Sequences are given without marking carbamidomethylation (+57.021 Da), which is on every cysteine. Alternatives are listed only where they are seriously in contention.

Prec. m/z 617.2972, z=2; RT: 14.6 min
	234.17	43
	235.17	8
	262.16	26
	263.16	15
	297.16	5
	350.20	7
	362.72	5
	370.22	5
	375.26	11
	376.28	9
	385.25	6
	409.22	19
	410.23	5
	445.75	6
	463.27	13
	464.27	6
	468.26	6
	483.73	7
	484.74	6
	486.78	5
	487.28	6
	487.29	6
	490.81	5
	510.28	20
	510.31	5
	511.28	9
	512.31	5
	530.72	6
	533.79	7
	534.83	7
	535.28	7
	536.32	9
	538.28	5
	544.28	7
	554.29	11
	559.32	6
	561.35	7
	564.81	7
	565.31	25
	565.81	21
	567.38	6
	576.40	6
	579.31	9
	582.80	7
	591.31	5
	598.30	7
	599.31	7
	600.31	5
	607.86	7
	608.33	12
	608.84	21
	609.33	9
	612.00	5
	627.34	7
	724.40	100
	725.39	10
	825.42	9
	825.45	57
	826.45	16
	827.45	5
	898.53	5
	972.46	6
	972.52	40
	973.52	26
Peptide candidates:
1. NFFTPDHLDK [0.99]
Calculated mass: 1232.5826 Da; Precursor error: -2.2 ppm; Explained intensity: 53%; Bond coverage: 6 of 9; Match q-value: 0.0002; Measured neutral mass: 1232.580 Da; Peptide ends: one end was not made by the enzyme
Peak labels:
	234.17	43 = a2
	235.17	8 = ?
	262.16	26 = b2 or y2
	263.16	15 = ?
	297.16	5 = ?
	350.20	7 = ?
	362.72	5 = y6^2
	370.22	5 = ?
	375.26	11 = y3
	376.28	9 = ?
	385.25	6 = ?
	409.22	19 = b3
	410.23	5 = b3 isotope
	445.75	6 = ?
	463.27	13 = ?
	464.27	6 = ?
	468.26	6 = ?
	483.73	7 = ?
	484.74	6 = ?
	486.78	5 = ?
	487.28	6 = ?
	487.29	6 = ?
	490.81	5 = ?
	510.28	20 = b4
	510.31	5 = ?
	511.28	9 = ?
	512.31	5 = y4
	530.72	6 = ?
	533.79	7 = ?
	534.83	7 = ?
	535.28	7 = ?
	536.32	9 = ?
	538.28	5 = ?
	544.28	7 = ?
	554.29	11 = ?
	559.32	6 = ?
	561.35	7 = ?
	564.81	7 = ?
	565.31	25 = ?
	565.81	21 = ?
	567.38	6 = ?
	576.40	6 = ?
	579.31	9 = a5
	582.80	7 = ?
	591.31	5 = ?
	598.30	7 = ?
	599.31	7 = ?
	600.31	5 = ?
	607.86	7 = ?
	608.33	12 = precursor-H2O^2
	608.84	21 = ?
	609.33	9 = ?
	612.00	5 = ?
	627.34	7 = y5
	724.40	100 = y6
	725.39	10 = y6 isotope
	825.42	9 = ?
	825.45	57 = y7
	826.45	16 = y7 isotope
	827.45	5 = ?
	898.53	5 = ?
	972.46	6 = ?
	972.52	40 = y8
	973.52	26 = y8 isotope

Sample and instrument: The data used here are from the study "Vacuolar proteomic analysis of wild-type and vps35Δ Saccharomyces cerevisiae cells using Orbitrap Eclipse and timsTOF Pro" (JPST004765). Organism of origin: Saccharomyces cerevisiae. Experimental condition: strain: BY4741; material: isolated vacuoles; genotype: wild type; time: stationary phase. Protein digestion was performed with trypsin. Fragment masses are of low resolution, good to about 0.5 m/z.